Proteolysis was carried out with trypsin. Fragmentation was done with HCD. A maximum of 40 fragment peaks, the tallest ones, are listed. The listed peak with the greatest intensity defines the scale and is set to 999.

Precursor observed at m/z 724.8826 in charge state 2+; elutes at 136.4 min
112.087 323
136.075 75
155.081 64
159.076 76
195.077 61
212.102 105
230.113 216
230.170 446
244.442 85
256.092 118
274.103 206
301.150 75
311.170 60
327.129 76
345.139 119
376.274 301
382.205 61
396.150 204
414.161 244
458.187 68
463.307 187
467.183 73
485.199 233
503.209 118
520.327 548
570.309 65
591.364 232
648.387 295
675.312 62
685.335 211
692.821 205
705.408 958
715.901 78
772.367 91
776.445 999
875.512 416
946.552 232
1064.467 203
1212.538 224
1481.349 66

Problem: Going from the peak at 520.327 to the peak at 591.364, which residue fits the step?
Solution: Difference 71.037, in line with alanine (A) (residue mass 71.037).

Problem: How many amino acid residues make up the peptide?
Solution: 15 amino acid residues.

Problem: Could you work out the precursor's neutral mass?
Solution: The neutral mass is 1447.751 Da, from (m/z − 1.00728) × 2.

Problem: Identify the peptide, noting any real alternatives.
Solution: ASDASAAVAGGAGSK(+229.16), high, 99%

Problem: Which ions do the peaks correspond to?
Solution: 159.076 [b2], 212.102 [int ASA-H2O], 230.113 [int ASA], 230.170 [cleaved tag], 256.092 [b3-H2O], 274.103 [b3], 301.150 [int ASAA], 327.129 [b4-H2O], 345.139 [b4], 376.274 [y1], 414.161 [b5-H2O], 463.307 [y2], 485.199 [b6-H2O], 503.209 [b6], 520.327 [y3], 591.364 [y4], 648.387 [y5], 705.408 [y6], 776.445 [y7], 875.512 [y8], 946.552 [y9]

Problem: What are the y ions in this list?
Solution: y1, y2, y3, y4, y5, y6, y7, y8 and y9.